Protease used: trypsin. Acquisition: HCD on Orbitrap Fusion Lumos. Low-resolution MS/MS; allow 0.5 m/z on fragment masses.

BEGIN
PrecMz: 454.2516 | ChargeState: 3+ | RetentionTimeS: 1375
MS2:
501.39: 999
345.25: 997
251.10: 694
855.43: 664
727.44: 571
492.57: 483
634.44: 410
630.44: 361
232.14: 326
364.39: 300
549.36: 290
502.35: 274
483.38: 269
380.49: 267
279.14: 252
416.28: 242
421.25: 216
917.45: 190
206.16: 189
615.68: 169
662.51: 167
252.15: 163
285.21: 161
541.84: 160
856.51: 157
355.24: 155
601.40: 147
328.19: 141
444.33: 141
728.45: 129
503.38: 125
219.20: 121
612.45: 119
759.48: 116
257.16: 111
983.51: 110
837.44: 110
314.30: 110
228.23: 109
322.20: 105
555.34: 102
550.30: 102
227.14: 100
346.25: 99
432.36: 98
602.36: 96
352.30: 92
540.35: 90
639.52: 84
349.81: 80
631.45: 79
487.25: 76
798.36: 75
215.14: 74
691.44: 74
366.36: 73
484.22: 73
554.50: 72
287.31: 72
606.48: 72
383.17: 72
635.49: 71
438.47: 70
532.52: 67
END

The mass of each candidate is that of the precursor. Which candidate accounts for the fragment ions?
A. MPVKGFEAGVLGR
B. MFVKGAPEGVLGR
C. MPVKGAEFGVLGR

B (MFVKGAPEGVLGR).

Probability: 99%
Peak assignments:
215.14: y2-NH3
232.14: y2
251.10: a2
279.14: b2
328.19: y3-NH3
345.25: y3
364.39: y7(2+)
366.36: b7(2+)
444.33: y4
483.38: y10-H2O(2+) or y5-H2O
492.57: y10(2+)
501.39: y5
502.35: y5 iso1
541.84: y11(2+)
606.48: y12-H2O(2+)
615.68: y12(2+)
630.44: y6
631.45: y6 iso1
634.44: b6
635.49: b6 iso1
727.44: y7
728.45: y7 iso1
798.36: y8
837.44: y9-H2O
855.43: y9
856.51: y9 iso1
917.45: b9
983.51: y10